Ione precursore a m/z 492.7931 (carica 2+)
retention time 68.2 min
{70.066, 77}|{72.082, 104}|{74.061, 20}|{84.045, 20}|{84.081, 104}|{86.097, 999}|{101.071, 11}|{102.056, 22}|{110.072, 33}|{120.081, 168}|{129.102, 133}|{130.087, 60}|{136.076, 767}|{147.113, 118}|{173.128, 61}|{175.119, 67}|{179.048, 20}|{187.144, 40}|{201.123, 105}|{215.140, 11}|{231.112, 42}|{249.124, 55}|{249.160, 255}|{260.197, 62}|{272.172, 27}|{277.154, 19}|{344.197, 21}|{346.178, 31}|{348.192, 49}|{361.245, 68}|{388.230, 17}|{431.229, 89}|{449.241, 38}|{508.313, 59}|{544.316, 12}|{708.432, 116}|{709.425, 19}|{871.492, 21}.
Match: LYSLFTIK - 0.99
Formula: C49H77N9O12 | Explained intensity: 86% | Bonds covered: 6 of 7 | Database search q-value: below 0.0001 | Residues whose order the peaks leave open: S3-L4
Assignments: {"T immonium": 74.061, "K-NH3 immonium": 84.081, "L/I immonium": 86.097, "F immonium": 120.081, "y1-H2O": 129.102, "y1-NH3": 130.087, "Y immonium": 136.076, "y1": 147.113, "int. SL-CO": 173.128, "int. TI-CO": 187.144, "int. SL": 201.123, "int. TI": 215.140, "int. FT-H2O": 231.112, "int. FT": 249.124, "a2": 249.160, "y2": 260.197, "b2": 277.154, "b3-H2O": 346.178, "int. SLF": 348.192, "y3": 361.245, "int. SLFT": 449.241, "y4": 508.313, "y6": 708.432, "y7": 871.492}

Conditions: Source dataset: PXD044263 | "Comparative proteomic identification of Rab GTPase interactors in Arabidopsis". This sample is of Arabidopsis thaliana origin. The study sought candidate interactors of post-Golgi Rab GTPases in Arabidopsis roots. GFP-tagged RAB-A5c, RAB-A2a and RAB-G3f were pulled down with anti-GFP beads from crosslinked microsomes, with untagged wild-type Col-0 plants as control, about three replicates per line. Interactor lists were ranked by comparing the proteomes. Sample details: strain: Col-0; material: roots; treatment: naphthyl acetic acid; dose: 5 µM; time: 3 days after treatment (17 days growth); medium: 0.3x Murashige and Skoog, 1% sucrose, liquid; extract: anti-GFP co-immunoprecipitation of crosslinked microsomes. Enzyme: trypsin. Spectra were acquired on Q Exactive.